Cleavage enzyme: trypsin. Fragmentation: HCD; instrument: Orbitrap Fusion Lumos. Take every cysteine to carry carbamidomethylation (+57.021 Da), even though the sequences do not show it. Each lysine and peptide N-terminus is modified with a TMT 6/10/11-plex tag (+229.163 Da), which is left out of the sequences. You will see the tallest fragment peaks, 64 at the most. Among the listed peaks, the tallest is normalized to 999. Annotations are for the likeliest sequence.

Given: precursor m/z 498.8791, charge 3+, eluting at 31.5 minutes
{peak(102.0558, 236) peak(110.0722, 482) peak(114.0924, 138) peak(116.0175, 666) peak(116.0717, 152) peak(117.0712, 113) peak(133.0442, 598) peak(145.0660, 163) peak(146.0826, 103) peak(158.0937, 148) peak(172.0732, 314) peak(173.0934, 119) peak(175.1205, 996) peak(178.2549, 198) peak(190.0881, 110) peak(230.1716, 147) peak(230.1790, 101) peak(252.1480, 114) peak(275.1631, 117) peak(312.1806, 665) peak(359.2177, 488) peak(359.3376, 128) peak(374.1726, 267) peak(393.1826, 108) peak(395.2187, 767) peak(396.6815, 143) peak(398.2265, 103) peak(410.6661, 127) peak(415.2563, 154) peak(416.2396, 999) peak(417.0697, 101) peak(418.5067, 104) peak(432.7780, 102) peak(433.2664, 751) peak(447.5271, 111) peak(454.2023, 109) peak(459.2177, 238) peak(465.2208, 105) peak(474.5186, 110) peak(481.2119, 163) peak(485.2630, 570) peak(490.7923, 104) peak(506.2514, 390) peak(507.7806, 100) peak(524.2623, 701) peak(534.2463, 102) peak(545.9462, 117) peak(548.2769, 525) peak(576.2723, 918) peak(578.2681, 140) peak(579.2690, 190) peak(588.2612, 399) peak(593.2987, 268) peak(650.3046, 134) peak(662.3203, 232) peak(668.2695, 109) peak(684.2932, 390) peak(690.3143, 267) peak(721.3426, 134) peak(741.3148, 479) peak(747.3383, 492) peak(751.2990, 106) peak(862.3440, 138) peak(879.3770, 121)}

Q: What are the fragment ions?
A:
175.1205	y1
312.1806	y2
459.2177	y3
588.2612	y4
359.2177	b1
416.2396	b2
576.2723	b3
690.3143	b4
747.3383	b5
158.0937	y1-17
395.2187	y3-64
524.2623	y4-64
684.2932	y5-64
741.3148	y6-64
398.2265	b2-18
548.2769	a3
662.3203	a4
102.0558	imm. E
110.0722	imm. H
133.0442	imm. C(cam)
230.1716	tag ion

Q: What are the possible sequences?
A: EGCNGCEM[Oxidation]HR
Assignment confidence: 99%
Close rivals: nothing close

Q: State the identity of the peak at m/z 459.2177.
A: For m/z 459.2177, the assignment is y3: the last 3 residues (MHR), charge 1+.